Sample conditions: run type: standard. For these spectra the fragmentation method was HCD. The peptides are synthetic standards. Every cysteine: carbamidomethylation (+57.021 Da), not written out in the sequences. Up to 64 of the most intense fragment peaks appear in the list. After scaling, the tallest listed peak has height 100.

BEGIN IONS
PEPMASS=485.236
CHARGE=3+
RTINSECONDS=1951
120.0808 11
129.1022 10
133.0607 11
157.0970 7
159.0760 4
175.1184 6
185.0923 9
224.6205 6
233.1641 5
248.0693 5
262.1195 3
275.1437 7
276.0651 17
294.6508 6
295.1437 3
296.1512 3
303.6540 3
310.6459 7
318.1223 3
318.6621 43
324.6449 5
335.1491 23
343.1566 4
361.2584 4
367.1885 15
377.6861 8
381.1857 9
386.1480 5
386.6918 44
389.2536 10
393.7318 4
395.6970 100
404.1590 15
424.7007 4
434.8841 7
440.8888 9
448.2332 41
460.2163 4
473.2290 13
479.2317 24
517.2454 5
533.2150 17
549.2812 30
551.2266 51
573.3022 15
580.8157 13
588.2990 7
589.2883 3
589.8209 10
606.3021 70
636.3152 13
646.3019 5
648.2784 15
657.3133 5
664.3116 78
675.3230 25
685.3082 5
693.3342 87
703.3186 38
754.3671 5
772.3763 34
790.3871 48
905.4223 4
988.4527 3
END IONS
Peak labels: 175.1184 is y1 +R, 335.1491 is y2 +C, 448.2332 is y3 +L, 224.6205 is y3++, 549.2812 is y4 +T, 275.1437 is y4++, 606.3021 is y5 +G, 303.6540 is y5++, 693.3342 is y6 +S, 790.3871 is y7 +P, 395.6970 is y7++, 589.8209 is y10++ +KFL, 276.0651 is b2 +DC, 404.1590 is b3 +K, 551.2266 is b4 +F, 664.3116 is b5 +L, 381.1857 is b6++ +P, 424.7007 is b7++ +S, 905.4223 is b8 +G, 318.1223 is y2-NH3, 294.6508 is y5-H2O++, 295.1437 is y5-NH3++, 675.3230 is y6-H2O, 772.3763 is y7-H2O, 386.6918 is y7-H2O++, 580.8157 is y10-H2O++, 386.1480 is b3-H2O, 533.2150 is b4-H2O, 646.3019 is b5-H2O, 988.4527 is b9-H2O, 248.0693 is a2, 636.3152 is a5, 479.2317 is parent-H2O+++, 157.0970 is internal PS-CO, 159.0760 is internal GT, 185.0923 is internal PS, 389.2536 is internal KFL, 120.0808 is immonium F
Top candidate: DCKFLPSGTLCR (confidence 99%)
PTMs: only the fixed ones
Chemical formula: C61H100N18O19S2
Intensity explained: 77%
Measured neutral mass: 1452.686 Da